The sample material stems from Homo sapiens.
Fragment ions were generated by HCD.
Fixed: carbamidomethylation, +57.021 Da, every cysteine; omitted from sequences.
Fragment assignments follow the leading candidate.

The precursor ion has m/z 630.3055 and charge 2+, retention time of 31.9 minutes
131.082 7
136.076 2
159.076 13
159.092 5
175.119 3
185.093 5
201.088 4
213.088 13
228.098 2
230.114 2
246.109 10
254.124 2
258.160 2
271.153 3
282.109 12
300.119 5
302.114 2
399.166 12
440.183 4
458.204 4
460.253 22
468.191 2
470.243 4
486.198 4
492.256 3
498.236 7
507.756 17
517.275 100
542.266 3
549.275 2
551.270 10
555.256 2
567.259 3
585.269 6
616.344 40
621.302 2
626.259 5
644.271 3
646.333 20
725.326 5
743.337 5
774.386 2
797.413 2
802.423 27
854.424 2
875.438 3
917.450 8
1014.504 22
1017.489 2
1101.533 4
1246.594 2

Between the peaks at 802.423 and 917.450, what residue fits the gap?
A difference of 115.027 is observed; it matches aspartate (D), residue mass 115.027.

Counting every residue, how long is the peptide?
12 residues.

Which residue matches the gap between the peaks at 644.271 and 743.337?
Measured gap 99.066 versus residue mass 99.068: a match to valine (V).

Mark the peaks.
y1 +R at 175.119 | y4 +PST at 460.253 | y5 +G at 517.275 | y6 +V at 616.344 | y7 +W at 802.423 | y8 +D at 917.450 | y9 +P at 1014.504 | y9^2 at 507.756 | y10 +S at 1101.533 | y10^2 at 551.270 | b2 +SA at 159.076 | b3 +S at 246.109 | b6 +PDW at 644.271 | b7 +V at 743.337 | y2-18 at 258.160 | y10-18^2 at 542.266 | b3-18 at 228.098 | b5-18 at 440.183 | b6-18 at 626.259 | b7-18 at 725.326 | a2 at 131.082 | parent-18^2 at 621.302 | int SP at 185.093 | int PD at 213.088 | int SPD-18 at 282.109 | int SPD at 300.119 | int DW at 302.114 | int PDW at 399.166 | int DWVG at 458.204 | int SPDW at 486.198 | int PDWV at 498.236 | int PDWVG at 555.256 | Imm-W at 159.092

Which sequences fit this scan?
SASPDWVGPSTR [99%]